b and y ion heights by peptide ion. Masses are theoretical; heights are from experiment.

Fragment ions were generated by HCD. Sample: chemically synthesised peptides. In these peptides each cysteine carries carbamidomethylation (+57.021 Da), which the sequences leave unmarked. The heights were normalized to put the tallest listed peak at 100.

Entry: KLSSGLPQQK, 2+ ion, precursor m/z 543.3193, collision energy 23
147.11 11 y1
242.19 24 b2
275.17 8 y2
329.22 5 b3
406.24 2 b8++
416.25 2 b4
470.27 5 b9++
479.27 3 y9++
500.28 47 y4
586.36 42 b6
613.37 4 y5
670.39 10 y6
683.41 2 b7
757.42 15 y7
811.47 13 b8
844.45 100 y8
939.53 17 b9
957.54 59 y9

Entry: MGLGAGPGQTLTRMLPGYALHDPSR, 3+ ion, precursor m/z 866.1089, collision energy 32
175.12 22 y1
189.07 19 b2
302.15 9 b3
306.15 3 y5++
359.20 100 y3
430.21 5 b5
487.23 3 b6
556.78 14 y10++
611.29 13 y5
613.32 4 y11++
620.83 5 b13++
686.35 10 b14++
724.37 8 y6
756.89 5 y13++
795.41 9 y7
807.41 8 y14++
863.96 4 y15++
914.48 15 y16++
958.47 4 y8
978.51 7 y17++
1007.02 6 y18++
1015.50 7 y9
1055.55 51 y19++
1062.05 4 b21++
1084.06 58 y20++
1084.55 79 b12
1112.55 47 y10
1119.56 22 b22++
1119.58 22 y21++
1148.09 44 y22++
1233.14 6 y24++
1371.69 5 b14
1484.77 5 b15

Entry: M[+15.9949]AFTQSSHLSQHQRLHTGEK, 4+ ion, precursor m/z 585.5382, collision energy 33
147.11 31 y1
219.08 33 b2
276.16 8 y2
333.18 13 y3
366.15 17 b3
434.22 22 y4
484.77 3 y8++
524.28 21 y13+++
553.29 29 y14+++
553.30 29 y9++
571.28 9 y5
582.30 22 y15+++
617.33 3 y10++
624.99 19 y16+++
658.67 100 y17+++
660.84 70 y11++
707.69 69 y18+++
717.38 71 y12++
731.37 32 y19+++
785.91 37 y13++
829.43 40 y14++
872.95 78 y15++
936.97 24 y16++
987.50 21 y17++